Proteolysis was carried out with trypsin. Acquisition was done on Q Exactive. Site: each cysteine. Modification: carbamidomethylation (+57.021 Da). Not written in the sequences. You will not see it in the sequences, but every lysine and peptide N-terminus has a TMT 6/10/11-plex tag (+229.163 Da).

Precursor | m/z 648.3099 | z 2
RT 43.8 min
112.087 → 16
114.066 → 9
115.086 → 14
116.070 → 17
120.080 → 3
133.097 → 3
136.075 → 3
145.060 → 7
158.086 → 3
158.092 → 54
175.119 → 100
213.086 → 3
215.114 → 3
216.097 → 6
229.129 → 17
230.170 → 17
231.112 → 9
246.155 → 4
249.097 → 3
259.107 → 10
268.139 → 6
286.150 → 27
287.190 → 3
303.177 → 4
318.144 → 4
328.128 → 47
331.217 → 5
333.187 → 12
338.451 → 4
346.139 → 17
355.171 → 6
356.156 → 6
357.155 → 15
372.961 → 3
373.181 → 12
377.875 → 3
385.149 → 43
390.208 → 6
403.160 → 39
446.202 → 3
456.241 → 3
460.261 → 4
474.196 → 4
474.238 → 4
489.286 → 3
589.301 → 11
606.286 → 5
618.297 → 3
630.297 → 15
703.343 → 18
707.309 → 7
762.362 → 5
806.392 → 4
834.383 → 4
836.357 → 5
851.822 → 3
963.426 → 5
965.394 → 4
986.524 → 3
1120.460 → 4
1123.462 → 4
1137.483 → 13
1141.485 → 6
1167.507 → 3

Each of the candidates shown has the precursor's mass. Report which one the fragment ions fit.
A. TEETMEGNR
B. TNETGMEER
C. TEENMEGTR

C fits best.

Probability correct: 99%
Peak labels:
112.09	R-17 immonium
158.09	y1-17
175.12	y1
230.17	intact tag
331.22	b1
333.19	y3
460.26	b2
474.20	y8-18(2+)
589.30	b3
703.34	b4
707.31	y6
806.39	a5
834.38	b5
836.36	y7
963.43	b6
965.39	y8